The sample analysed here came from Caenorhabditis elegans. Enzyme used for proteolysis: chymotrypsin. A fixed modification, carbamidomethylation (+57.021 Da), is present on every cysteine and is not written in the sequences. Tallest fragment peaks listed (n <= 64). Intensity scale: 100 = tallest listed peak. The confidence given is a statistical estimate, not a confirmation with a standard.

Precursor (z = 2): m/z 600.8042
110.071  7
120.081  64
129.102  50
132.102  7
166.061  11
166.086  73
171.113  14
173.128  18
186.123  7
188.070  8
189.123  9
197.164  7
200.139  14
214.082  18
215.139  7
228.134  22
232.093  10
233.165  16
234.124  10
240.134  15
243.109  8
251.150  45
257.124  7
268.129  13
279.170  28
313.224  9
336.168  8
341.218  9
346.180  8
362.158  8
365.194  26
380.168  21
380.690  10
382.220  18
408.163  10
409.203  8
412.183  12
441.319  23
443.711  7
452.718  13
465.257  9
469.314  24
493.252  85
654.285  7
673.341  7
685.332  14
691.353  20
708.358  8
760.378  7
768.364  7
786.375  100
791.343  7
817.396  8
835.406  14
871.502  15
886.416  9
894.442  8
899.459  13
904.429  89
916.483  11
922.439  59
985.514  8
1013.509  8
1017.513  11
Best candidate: IHNQPTSGSLF
Probability: 99%
Close rivals: none
Modified residues: none
Monoisotopic mass: 1199.5935 Da
Precursor error: +0.3 ppm
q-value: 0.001
Protein: Bifunctional glyoxylate cycle protein (icl-1, Q10663)
Position in protein: 614-624
Protein's organism: Caenorhabditis elegans
Precursor neutral mass: 1199.594 Da
Order not shown by the fragments: I1-H2, P5-T6, S7-G8
Peak assignments: 110.071: H immonium; 120.081: F immonium; 166.086: y1+; 214.082: SGS-H2O internal; 232.093: SGS internal; 243.109: NQ internal; 251.150: b2+; 279.170: y2+; 346.180: b6++; 365.194: b3+; 380.168: HNQ internal; 380.690: b7-H2O++; 409.203: b8-H2O++; 452.718: b9-H2O++; 465.257: a4+; 493.252: b4+; 673.341: b6-H2O+; 691.353: b6+; 708.358: y7+; 760.378: b7-H2O+; 817.396: b8-H2O+; 835.406: b8+; 894.442: a9+; 904.429: b9-H2O+; 922.439: b9+; 1017.513: b10-H2O+